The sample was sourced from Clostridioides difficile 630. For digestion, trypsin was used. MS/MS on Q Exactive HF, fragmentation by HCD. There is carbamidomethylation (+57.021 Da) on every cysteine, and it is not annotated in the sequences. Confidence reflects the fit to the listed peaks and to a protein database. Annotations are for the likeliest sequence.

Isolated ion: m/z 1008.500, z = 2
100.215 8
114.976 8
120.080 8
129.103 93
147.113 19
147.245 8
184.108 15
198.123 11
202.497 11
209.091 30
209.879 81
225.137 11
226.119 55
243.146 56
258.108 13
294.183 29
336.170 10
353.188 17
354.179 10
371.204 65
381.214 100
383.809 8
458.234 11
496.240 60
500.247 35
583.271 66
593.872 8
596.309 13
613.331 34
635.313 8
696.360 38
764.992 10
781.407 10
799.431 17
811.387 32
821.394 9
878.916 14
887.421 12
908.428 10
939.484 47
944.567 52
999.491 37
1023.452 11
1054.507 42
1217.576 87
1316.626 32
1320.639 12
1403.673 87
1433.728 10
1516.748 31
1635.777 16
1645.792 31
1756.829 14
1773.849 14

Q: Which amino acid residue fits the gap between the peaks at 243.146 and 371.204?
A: Difference 128.058, in line with glutamine (Q) (residue mass 128.059).

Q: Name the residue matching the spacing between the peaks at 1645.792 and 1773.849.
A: The match is glutamine (Q): gap 128.057, residue mass 128.059.

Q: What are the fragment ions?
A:
147.113 y1+ +K
294.183 y2+ +F
381.214 y3+ +S
496.240 y4+ +N(+0.98)
583.271 y5+ +S
696.360 y6+ +I
811.387 y7+ +D
939.484 y8+ +K
1054.507 y9+ +D
1217.576 y10+ +Y
1316.626 y11+ +V
1403.673 y12+ +S
1516.748 y13+ +I
1645.792 y14+ +E
1773.849 y15+ +Q
887.421 y15++
243.146 b2+ +NK
371.204 b3+ +Q
500.247 b4+ +E
613.331 b5+ +I
799.431 b7+ +SV
1320.639 b11+
1433.728 b12+ +I
1635.777 b14+ +SN(+0.98)
129.103 y1-H2O+
1756.829 y15-NH3+
878.916 y15-NH3++
225.137 b2-H2O+
226.119 b2-NH3+
353.188 b3-H2O+
354.179 b3-NH3+
596.309 b5-NH3+
781.407 b7-H2O+
999.491 prec-H2O++
258.108 int(QE)
120.080 F immonium

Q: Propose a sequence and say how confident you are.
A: NKQEISVYDKDISN(+0.98)SFK (confidence 99%)